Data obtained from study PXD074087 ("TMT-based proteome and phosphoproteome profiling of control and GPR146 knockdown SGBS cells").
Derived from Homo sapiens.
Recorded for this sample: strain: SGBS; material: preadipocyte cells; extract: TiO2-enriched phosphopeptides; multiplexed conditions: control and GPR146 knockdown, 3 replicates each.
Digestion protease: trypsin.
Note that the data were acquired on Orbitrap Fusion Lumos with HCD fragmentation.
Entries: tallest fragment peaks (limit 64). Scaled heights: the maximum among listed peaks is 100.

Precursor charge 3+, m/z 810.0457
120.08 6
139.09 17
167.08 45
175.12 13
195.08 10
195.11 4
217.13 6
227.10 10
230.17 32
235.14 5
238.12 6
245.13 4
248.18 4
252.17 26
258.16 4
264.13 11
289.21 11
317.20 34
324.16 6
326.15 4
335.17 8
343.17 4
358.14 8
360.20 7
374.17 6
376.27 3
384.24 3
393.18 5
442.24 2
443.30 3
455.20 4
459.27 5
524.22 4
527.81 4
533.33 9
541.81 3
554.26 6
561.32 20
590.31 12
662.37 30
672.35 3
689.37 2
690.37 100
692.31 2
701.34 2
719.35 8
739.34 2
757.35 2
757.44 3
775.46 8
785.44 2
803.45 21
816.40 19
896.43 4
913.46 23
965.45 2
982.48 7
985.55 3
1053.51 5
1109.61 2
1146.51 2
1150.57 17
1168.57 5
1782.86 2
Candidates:
1) (+229.16)-SPFEIIS(+79.97)PPAS(+79.97)PPEMVGQR | firm
Elemental formula: C99[13C]4H165N24[15N]O36P2S | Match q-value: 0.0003 | Protein match: Microtubule-associated protein 1A (MAP1A, P78559) | Protein positions: 1791-1809
Marked peaks: imm F = 120.08, y1 = 175.12, int. PP = 195.11, int. PF-CO = 217.13, int. PE = 227.10, tag ion = 230.17, int. PF = 245.13, a1 = 289.21, b1 = 317.20, int. PPE = 324.16, y3-NH3 = 343.17, int. PEM = 358.14, y3 = 360.20, int. PFE = 374.17, y4-NH3 = 442.24, int. PPEM = 455.20, y4 = 459.27, a3 = 533.33, int. PPEMV = 554.26, b3 = 561.32, y5 = 590.31, a4 = 662.37, b4-H2O = 672.35, b4 = 690.37, y6-H2O = 701.34, y6 = 719.35, a5 = 775.46, b5-H2O = 785.44, b5 = 803.45, y7 = 816.40, y8-NH3 = 896.43, y8 = 913.46, y9-H3PO4 = 982.48, b7-H3PO4 = 985.55, y10-H3PO4 = 1053.51, y11-H3PO4 = 1150.57